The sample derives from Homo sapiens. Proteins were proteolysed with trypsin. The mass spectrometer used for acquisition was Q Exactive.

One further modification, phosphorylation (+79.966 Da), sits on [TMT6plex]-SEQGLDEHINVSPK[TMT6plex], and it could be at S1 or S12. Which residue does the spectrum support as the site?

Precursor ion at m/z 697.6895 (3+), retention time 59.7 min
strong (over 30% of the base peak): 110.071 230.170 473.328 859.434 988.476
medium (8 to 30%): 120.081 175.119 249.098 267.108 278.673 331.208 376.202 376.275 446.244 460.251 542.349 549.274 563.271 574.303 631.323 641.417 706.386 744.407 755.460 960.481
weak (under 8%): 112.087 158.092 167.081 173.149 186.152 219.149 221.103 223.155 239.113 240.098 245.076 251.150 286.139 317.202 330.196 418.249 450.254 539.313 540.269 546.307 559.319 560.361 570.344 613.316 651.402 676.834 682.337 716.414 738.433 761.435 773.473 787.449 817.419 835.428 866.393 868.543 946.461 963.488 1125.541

The modification is located at S12, i.e. [TMT6plex]-SEQGLDEHINVS[Phospho]PK[TMT6plex]. The observation of b4 at 631.323, b6 at 859.434 and b7 at 988.476 is consistent with S12 and inconsistent with S1.

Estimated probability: 99%
Assigned peaks:
mz,ion
376.275,y1
473.328,y2
549.274,y12³⁺
317.202,b1
446.244,b2
574.303,b3
631.323,b4
744.407,b5
859.434,b6
988.476,b7
1125.541,b8
563.271,b8²⁺
676.834,b10²⁺
542.349,y3-H3PO4
641.417,y4-H3PO4
755.460,y5-H3PO4
835.428,y5-H2O
868.543,y6-H3PO4
613.316,b4-H2O
418.249,a2
546.307,a3
716.414,a5
960.481,a7
223.155,int. HI-CO
239.113,int. EH-CO
245.076,int. DE
249.098,int. EH-H2O
251.150,int. HI
267.108,int. EH
286.139,int. GLD
110.071,Imm-H
230.170,whole tag